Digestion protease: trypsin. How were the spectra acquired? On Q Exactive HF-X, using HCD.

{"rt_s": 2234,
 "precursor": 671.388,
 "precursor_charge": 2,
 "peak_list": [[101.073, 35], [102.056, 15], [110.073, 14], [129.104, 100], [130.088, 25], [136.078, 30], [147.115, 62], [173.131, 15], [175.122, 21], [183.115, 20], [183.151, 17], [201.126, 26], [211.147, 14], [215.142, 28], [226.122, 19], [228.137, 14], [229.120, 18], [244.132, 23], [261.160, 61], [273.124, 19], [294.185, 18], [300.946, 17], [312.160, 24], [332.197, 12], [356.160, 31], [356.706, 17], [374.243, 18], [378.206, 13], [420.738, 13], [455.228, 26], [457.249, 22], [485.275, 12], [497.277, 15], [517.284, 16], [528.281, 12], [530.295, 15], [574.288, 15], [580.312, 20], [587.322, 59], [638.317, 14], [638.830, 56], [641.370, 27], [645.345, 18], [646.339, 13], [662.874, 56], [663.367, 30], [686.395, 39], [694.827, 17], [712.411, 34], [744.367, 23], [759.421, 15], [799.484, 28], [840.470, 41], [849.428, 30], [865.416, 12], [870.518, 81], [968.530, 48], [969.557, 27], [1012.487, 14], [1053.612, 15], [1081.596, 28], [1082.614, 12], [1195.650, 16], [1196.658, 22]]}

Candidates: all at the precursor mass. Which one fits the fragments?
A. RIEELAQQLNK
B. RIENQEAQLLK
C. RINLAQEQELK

A, that is, RIEELAQQLNK. Per candidate, the matched b and y ions number 12 for A, 2 for B and 3 for C.

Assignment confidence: 0.99
Peaks accounted for: 129.10 y1-H2O; 147.12 y1; 261.16 y2; 662.87 p-NH3++; 968.53 b8; 840.47 b7; 101.07 Q immonium; 712.41 b6; 1081.60 b9; 641.37 b5; 130.09 y1-NH3; 244.13 y2-NH3; 1196.66 b10 iso1; 374.24 y3; 356.71 b6++; 1195.65 b10; 102.06 E immonium; 1053.61 a9; 420.74 b7++; 528.28 b4; 485.28 y4-NH3
Another precursor seems to contribute: SGQTVAIVGPTGAGK, charge 2, m/z 671.88; its peaks: 273.12 b3; 332.20 y4; 587.32 y7; 686.40 y8; 870.52 y10